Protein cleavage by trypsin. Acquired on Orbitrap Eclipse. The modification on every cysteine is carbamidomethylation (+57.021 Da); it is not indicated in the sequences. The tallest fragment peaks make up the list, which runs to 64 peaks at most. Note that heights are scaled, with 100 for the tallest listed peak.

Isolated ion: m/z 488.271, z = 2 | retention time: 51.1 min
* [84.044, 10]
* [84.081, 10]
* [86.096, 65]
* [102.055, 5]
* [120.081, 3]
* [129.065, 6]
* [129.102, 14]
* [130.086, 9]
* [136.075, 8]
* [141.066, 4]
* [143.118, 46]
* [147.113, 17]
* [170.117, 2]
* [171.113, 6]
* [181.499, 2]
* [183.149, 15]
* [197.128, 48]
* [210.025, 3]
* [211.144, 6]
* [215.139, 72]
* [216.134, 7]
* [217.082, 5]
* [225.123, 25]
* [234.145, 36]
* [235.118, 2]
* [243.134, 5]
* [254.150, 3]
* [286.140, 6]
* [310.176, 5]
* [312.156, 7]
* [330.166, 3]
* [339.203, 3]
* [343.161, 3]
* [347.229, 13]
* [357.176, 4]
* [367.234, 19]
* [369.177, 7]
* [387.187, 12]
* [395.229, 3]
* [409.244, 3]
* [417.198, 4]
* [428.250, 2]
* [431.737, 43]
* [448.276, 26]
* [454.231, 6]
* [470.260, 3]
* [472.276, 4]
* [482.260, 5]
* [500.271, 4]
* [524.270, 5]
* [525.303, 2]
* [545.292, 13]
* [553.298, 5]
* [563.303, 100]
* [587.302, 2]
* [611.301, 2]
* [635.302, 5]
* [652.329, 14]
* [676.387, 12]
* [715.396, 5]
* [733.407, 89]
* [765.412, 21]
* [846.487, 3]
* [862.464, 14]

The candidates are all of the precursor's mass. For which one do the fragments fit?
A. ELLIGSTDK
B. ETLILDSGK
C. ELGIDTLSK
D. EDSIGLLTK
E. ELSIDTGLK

C: ELGIDTLSK. In terms of matched b and y ions, the counts are 4 for A, 2 for B, 9 for C, 2 for D and 5 for E.

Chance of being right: 99%
Fragment annotation: 563.303 is y5, 733.407 is y7, 215.139 is a2, 86.096 is L/I immonium, 143.118 is int(LG-CO), 234.145 is y2, 448.276 is y4, 225.123 is b2-H2O, 147.113 is y1, 129.102 is y1-H2O, 347.229 is y3, 545.292 is y5-H2O, 676.387 is y6, 387.187 is int(GIDT), 84.081 is K-NH3 immonium, 84.044 is E-H2O immonium, 130.086 is y1-NH3, 312.156 is int(IDT-H2O), 216.134 is y2-H2O, 286.140 is int(GID), 171.113 is int(LG), 217.082 is int(DT), 243.134 is b2, 715.396 is y7-H2O, 102.055 is a1, 417.198 is int(DTLS), 330.166 is int(IDT), 846.487 is y8, 395.229 is b4-H2O, 611.301 is b6-H2O